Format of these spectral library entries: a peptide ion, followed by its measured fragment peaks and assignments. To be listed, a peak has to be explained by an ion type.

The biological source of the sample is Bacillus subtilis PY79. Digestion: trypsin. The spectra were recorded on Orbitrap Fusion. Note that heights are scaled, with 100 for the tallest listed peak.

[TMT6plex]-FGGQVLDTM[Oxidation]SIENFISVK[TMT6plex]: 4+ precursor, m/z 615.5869
120.081 26 Imm-F
173.129 4 int. SI-CO
201.124 3 int. SI
226.083 3 int. EN-H2O
230.171 16 tag ion
234.124 2 int. NF-CO
244.093 3 int. EN
249.091 2 int. TM[Oxidation]
262.119 3 int. NF
376.277 50 y(1)
377.239 3 b(1)
391.162 3 int. ENF
434.261 3 b(2)
451.151 2 int. DTM[Oxidation]S
475.345 21 y(2)
491.283 10 b(3)
544.367 2 y(3)-H2O
562.378 100 y(3)
591.347 11 a(4)
619.342 65 b(4)
675.462 16 y(4)
690.415 10 a(5)
718.411 53 b(5)
803.499 2 a(6)
822.531 3 y(5)
831.495 28 b(6)
936.574 4 y(6)
946.521 24 b(7)
1029.559 6 b(8)-H2O
1047.572 14 b(8)
1065.614 4 y(7)
1194.602 3 b(9)
1263.625 9 b(10)-H2O
1281.637 3 b(10)
ID confidence: 99%